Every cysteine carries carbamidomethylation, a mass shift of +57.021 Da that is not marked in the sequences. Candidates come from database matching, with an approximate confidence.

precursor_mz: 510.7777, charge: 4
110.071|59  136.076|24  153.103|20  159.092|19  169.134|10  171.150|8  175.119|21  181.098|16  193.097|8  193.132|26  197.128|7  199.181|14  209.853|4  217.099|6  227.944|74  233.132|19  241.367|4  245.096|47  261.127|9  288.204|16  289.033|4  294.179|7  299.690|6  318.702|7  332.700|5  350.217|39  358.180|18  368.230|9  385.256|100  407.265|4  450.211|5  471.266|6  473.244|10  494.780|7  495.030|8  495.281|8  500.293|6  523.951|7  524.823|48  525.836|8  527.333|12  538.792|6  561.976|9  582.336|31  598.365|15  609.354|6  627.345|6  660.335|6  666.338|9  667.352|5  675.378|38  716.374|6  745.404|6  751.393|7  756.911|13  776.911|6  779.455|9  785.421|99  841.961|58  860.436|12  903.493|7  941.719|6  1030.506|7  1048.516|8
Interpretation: PM(ox)ILGYWDLRGISHPIR [confident, 99%]
PTMs: oxidation on M2
Mass error: +2.1 ppm
Intensity explained: 70%
Cleavages seen: 12 of 16
Protein match: Glutathione S-transferase (LOC101705794, A0AAX6PK27)
Location: 2-18
Protein's organism: Heterocephalus glaber
Measured neutral mass: 2039.082 Da
Annotated peaks: y1 (175.119), y2 (288.204), y3 (385.256), y3²⁺ (193.132), y5 (609.354), y7 (779.455), y9²⁺ (524.823), y9³⁺ (350.217), y10²⁺ (582.336), y11²⁺ (675.378), y12²⁺ (756.911), y13²⁺ (785.421), y13³⁺ (523.951), y14²⁺ (841.961), b2 (245.096), b3 (358.180), b4 (471.266), b12²⁺ (716.374), y3-NH3 (368.230), y13-NH3²⁺ (776.911), b2-CH4SO (181.098), b4-CH4SO (407.265), a2 (217.099), p-CH4SO⁴⁺ (494.780), int. M(ox)I-CO (233.132), int. M(ox)I (261.127), imm. H (110.071), imm. Y (136.076), imm. W (159.092), p-CH4SO⁴⁺+i (495.030), p-CH4SO⁴⁺+2i (495.281)

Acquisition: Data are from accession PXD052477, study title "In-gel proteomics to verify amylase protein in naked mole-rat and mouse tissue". Organisms in this study: Mus musculus and Heterocephalus glaber. Sample conditions: extract: in-gel tryptic digest. Protein cleavage by trypsin. Setup: Orbitrap Exploris 480, HCD.